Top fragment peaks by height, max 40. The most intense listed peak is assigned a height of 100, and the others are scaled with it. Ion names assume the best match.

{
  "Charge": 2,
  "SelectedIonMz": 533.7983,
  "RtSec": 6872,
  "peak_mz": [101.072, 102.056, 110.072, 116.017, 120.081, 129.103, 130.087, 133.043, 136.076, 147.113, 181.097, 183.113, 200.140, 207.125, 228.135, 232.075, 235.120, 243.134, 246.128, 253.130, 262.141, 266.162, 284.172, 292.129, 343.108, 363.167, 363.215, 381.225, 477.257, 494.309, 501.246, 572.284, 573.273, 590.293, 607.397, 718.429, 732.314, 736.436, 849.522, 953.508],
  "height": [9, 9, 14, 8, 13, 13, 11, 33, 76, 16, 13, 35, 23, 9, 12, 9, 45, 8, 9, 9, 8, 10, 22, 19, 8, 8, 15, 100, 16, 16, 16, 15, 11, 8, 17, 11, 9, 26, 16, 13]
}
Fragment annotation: 147.113 (y1), 262.141 (y2), 953.508 (y9), 477.257 (y9(2+)), 228.135 (b3), 129.103 (y1-H2O), 130.087 (y1-NH3), 200.140 (a3), 110.072 (imm H)
Top hit: LGGLDHIVDK, 0.75
Precursor neutral mass: 1065.582 Da

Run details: Sample details: organism: Gallus gallus; fraction: high-pH fraction 7. The proteins were cleaved with trypsin. Setup: Q Exactive, HCD.